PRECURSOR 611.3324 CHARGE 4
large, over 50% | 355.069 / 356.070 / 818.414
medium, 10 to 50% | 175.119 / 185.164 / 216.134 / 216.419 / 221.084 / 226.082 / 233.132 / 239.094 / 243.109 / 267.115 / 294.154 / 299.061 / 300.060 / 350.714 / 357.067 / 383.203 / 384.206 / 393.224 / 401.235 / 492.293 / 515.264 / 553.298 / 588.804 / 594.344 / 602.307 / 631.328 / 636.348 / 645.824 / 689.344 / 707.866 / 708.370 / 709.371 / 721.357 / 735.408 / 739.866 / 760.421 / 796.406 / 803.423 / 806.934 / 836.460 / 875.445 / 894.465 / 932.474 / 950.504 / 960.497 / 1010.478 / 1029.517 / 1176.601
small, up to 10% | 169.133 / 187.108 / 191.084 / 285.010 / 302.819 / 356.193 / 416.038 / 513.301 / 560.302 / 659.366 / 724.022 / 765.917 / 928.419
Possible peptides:
- SVVSHSLTTLGVEVSKPPPQHDK - 90%
Formula: C107H176N30O35
Precursor mass error: +3.7 ppm
Matched intensity: 10%
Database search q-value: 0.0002
Protein: Lamina-associated polypeptide 2, isoforms alpha/zeta (Tmpo, Q61033)
Residues: 461-483
Taxon: Mus musculus
Precursor neutral mass: 2441.300 Da
Order taken from the database: S1-V2, V3-T9, G11-V12, E13-K16, P18-K23
Labelled peaks:
818.41: y7+
709.37: y13++
631.33: y11++
721.36: y6+
894.47: b9-H2O+
187.11: b2+
765.92: y14++

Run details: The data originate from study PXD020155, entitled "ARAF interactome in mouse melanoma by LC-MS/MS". The biological source of the sample is Mus musculus. Recorded for this sample: strain: NRAS-mutated mouse melanoma cells; material: cultured melanoma cells; medium: HAM F-12 with 10% fetal bovine serum; extract: anti-ARAF immunoprecipitation, on-bead tryptic digest. Peptides were produced with trypsin as the protease. Data were collected with HCD fragmentation on Q Exactive HF-X.